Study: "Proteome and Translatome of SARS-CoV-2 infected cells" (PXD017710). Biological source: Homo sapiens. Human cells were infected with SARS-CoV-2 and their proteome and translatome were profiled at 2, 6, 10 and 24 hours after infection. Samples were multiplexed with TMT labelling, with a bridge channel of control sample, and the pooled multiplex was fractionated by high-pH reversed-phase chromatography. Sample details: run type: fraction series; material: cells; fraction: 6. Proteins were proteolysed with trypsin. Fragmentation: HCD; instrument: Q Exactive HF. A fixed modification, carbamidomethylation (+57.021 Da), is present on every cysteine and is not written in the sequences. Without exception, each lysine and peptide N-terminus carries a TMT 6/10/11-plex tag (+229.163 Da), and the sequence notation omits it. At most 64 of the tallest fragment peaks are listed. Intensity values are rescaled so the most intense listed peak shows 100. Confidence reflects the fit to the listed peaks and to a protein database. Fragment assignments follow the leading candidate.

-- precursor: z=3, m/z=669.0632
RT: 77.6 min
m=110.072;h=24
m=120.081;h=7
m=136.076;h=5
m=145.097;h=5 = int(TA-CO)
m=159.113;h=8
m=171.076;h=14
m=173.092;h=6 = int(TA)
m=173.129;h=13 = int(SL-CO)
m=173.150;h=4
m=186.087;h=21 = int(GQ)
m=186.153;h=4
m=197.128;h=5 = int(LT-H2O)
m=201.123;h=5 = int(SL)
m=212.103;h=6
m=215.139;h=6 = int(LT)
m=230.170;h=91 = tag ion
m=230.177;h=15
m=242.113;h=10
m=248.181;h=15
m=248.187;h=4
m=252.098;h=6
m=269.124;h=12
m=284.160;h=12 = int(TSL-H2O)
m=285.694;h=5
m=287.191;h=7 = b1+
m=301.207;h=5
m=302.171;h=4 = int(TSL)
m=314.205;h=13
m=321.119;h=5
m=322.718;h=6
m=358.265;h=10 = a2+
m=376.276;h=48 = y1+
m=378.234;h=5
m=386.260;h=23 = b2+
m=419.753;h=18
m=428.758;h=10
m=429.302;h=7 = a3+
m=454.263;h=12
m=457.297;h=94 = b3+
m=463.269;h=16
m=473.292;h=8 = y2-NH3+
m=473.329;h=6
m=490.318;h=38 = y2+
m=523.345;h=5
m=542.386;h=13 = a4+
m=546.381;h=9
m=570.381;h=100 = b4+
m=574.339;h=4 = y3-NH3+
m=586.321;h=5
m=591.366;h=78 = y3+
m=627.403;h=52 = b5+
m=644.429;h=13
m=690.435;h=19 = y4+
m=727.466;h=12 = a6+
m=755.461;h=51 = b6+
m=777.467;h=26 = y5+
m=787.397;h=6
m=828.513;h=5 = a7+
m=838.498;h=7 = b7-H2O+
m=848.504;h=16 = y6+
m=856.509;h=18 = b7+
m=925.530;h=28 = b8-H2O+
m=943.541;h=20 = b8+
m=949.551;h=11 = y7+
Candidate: GVAIGQTSLTASVTNK
Estimated confidence: 99%
Monoisotopic mass: 2004.1621 Da
Explained intensity: 76%
Source protein: Nuclear pore membrane glycoprotein 210 (NUP210, Q8TEM1)
Position in protein: 1048-1063
Protein's organism: Homo sapiens
Order taken from the database: none